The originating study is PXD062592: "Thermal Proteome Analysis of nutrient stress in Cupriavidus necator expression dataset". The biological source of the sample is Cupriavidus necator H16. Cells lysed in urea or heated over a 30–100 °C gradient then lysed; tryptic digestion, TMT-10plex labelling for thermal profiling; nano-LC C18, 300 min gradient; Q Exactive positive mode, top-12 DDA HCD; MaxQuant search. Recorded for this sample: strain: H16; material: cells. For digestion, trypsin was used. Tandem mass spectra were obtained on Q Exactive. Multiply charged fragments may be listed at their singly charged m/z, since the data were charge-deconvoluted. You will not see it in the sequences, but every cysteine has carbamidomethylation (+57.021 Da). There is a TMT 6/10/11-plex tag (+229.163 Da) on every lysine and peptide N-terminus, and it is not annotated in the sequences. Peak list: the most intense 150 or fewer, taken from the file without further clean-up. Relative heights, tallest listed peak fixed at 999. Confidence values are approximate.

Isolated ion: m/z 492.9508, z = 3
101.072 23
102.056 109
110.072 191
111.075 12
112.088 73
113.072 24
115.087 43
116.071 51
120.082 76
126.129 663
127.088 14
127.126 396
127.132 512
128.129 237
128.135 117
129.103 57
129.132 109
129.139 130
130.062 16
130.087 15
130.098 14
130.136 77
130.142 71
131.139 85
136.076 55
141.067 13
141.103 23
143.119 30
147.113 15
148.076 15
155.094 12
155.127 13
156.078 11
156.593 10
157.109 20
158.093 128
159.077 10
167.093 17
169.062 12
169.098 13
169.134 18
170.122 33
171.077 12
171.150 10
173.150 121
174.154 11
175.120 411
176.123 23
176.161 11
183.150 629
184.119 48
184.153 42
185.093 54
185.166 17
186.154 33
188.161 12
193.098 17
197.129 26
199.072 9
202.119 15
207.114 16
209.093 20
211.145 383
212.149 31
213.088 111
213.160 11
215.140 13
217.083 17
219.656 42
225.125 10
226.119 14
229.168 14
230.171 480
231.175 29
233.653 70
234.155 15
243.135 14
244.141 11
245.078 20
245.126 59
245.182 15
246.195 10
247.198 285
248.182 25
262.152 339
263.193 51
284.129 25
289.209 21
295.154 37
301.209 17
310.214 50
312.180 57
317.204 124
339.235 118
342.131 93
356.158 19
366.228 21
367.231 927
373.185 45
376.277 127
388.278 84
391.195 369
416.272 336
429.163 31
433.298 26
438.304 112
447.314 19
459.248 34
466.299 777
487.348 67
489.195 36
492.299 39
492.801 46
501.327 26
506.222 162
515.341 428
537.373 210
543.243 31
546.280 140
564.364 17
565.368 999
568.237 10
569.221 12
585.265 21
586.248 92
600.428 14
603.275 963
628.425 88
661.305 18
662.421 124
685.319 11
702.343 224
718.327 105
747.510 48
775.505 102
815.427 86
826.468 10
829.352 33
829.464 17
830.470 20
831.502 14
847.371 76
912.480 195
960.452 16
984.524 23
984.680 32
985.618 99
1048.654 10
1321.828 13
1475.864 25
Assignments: 102.06 E immonium, 110.07 H immonium, 111.08 H immonium 13C, 112.09 R-NH3 immonium, 126.13 reporter ion, 127.13 reporter ion, 127.13 reporter ion, 128.13 reporter ion, 128.14 reporter ion, 129.13 reporter ion, 129.14 reporter ion, 130.14 reporter ion, 130.14 reporter ion, 131.14 reporter ion, 157.11 y1-H2O, 158.09 y1-NH3, 169.13 int(VP-CO), 175.12 y1, 176.12 y1 13C, 183.15 int(PI-CO), 184.12 b1++, 184.15 int(PI-CO) 13C, 185.09 int(PD-CO), 185.17 int(IV-CO), 197.13 int(VP), 199.07 int(ES-H2O), 211.15 int(PI), 212.15 int(PI) 13C, 213.09 int(PD), 213.16 int(IV), 217.08 int(ES), 230.17 whole tag, 231.18 whole tag 13C, 233.65 b2++, 234.16 b2++ 13C, 244.14 y2-H2O, 245.08 int(DE), 245.13 y2-NH3, 262.15 y2, 310.21 int(VPI), 339.24 a1, 342.13 int(PDE), 367.23 b1, 373.19 y3-H2O, 391.20 y3, 429.16 int(PDES), 438.30 a2, 466.30 b2, 489.20 y4-NH3, 506.22 y4, 537.37 a3, 565.37 b3, 585.27 y5-H2O, 586.25 y5-NH3, 603.28 y5, 662.42 b4, 685.32 y6-NH3, 702.34 y6, 747.51 a5, 775.51 b5, 815.43 y7, 912.48 y8
Candidate sequences:
1) HVVPIVPDESR, probability 99%
Chemical formula: C63[13C]4H110N17[15N]O19
Cleavages seen: 10 of 10
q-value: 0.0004
From protein: Pyruvate dehydrogenase E1 component (pdhA, Q59097)
Protein positions: 521-531
Protein's organism: Cupriavidus necator
Neutral mass: 1475.831 Da
Residues the ladder does not order: none